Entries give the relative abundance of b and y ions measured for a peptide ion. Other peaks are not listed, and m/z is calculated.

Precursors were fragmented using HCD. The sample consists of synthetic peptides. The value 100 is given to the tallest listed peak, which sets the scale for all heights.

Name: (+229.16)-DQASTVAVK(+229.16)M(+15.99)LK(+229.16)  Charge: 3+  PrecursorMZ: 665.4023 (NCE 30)
345.197 91 b1
376.276 100 y1
473.256 26 b2
489.360 29 y2
497.330 13 y4^2+
544.293 28 b3
546.864 27 y5^2+
582.383 41 y6^2+
631.325 13 b4
631.917 10 y7^2+
636.395 29 y3
679.906 76 b9^2+
725.957 21 y9^2+
732.373 28 b5
753.424 23 b10^2+
761.476 19 y10^2+
809.966 13 b11^2+
825.505 37 y11^2+
831.441 21 b6
902.478 37 b7

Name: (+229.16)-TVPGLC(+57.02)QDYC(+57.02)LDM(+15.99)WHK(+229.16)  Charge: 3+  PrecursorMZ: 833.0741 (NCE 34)
257.171 30 y2^2+
331.218 28 b1
350.211 13 y3^2+
376.276 76 y1
423.728 18 y4^2+
430.286 100 b2
481.242 6 y5^2+
513.335 79 y2
537.784 8 y6^2+
584.361 19 b4
617.799 8 y7^2+
697.445 46 b5
756.844 2 y9^2+
846.449 8 y4
857.475 20 b6
961.476 12 y5
985.534 8 b7
1034.468 10 y14^2+
1074.560 5 y6
1100.561 27 b8
1234.591 5 y7
1263.624 9 b9
1397.654 3 y8
1423.655 2 b10
1651.766 3 b12

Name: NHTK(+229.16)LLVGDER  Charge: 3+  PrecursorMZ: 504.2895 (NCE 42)
175.119 50 y1
252.109 41 b2
304.162 100 y2
353.157 3 b3
355.711 9 b4^2+
412.253 5 b5^2+
476.210 9 y4
575.278 19 y5
579.856 11 y8^2+
630.380 13 y9^2+
688.362 12 y6
801.446 9 y7

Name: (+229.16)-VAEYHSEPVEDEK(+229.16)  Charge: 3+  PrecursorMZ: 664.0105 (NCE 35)
329.239 11 b1
376.276 31 y1
400.276 9 b2
415.224 62 b5^2+
424.732 3 y5^2+
458.740 59 b6^2+
473.258 27 y6^2+
505.318 54 y2
523.261 41 b7^2+
529.318 79 b3
571.788 14 b8^2+
620.345 41 y3
649.825 2 y9^2+
685.843 2 b10^2+
692.382 100 b4
743.357 2 b11^2+
749.388 58 y4
829.441 15 b5
848.456 20 y5
916.473 8 b6
945.509 73 y6
1045.515 11 b7
1074.552 7 y7
1161.584 11 y8

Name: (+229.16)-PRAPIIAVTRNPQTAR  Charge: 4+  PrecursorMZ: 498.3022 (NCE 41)
175.119 99 y1
242.166 93 b2^2+
246.156 14 y2
277.684 13 b3^2+
286.661 17 y5^2+
326.211 22 b4^2+
347.204 22 y3
382.753 38 b5^2+
421.733 4 y7^2+
435.617 20 b10^3+
439.295 51 b6^2+
472.257 16 y8^2+
473.631 16 b11^3+
474.813 100 b7^2+
475.262 10 y4
483.324 5 b2
505.982 3 b12^3+
521.791 25 y9^2+
524.347 29 b8^2+
548.668 10 b13^3+
557.310 80 y10^2+
572.315 72 y5
574.871 10 b9^2+
582.351 6 b14^3+
606.030 14 b15^3+
613.852 64 y11^2+
652.922 2 b10^2+
670.394 12 y12^2+
686.358 27 y6
709.943 3 b11^2+
718.920 25 y13^2+
754.439 9 y14^2+
764.498 14 b5
877.582 5 b6
948.619 12 b7
1047.688 2 b8